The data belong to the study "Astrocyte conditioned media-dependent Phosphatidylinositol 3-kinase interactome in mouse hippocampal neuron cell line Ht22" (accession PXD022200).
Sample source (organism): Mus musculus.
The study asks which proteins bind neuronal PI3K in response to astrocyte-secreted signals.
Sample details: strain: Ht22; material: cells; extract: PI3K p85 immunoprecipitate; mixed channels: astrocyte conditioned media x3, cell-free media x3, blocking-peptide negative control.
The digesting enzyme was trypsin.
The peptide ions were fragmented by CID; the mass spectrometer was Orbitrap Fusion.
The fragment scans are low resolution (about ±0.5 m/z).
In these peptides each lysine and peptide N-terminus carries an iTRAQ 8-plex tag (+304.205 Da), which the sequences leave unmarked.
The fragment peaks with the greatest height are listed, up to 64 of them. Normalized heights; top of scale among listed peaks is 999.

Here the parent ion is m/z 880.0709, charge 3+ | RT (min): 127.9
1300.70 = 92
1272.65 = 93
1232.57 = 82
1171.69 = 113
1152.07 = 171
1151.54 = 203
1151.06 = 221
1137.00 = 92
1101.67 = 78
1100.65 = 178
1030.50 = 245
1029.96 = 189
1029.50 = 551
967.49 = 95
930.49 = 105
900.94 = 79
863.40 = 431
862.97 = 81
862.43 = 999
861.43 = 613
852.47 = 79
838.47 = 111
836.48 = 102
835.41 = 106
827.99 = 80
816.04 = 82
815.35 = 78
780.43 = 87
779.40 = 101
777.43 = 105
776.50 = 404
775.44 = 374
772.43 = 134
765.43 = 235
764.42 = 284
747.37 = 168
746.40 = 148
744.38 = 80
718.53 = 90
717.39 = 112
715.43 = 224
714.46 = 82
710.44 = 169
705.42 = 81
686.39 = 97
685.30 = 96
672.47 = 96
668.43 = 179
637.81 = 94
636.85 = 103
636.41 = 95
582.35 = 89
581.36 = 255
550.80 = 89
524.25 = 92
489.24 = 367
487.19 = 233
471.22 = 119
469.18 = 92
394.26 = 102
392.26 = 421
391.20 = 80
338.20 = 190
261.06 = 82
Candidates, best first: {"DEYFAVAAENEQEQEGWYR": "high, 99%"}
Chemical formula: C110[13C]7H164N29[15N]O40 | Calculated monoisotopic mass: 2637.1926 Da | Precursor error: -0.7 ppm | Matched intensity: 27% | Order not fixed by the main ion series: D1-A5, V6-A7, N10-E11
Ions assigned: y2 at 338.20 | y3 at 524.25 | y4 at 581.36 | y5 at 710.44 | y6 at 838.47 | y7 at 967.49 | b5 at 930.49 | b7 at 1100.65 | b8 at 1171.69 | b9 at 1300.70 | b11 2+ at 772.43 | b13 2+ at 900.94 | b17 2+ at 1151.06 | b18 2+ at 1232.57 | a1 at 392.26 | b6 or b15 2+ at 1029.50 | y4 iso1 at 582.35 | b7 iso1 at 1101.67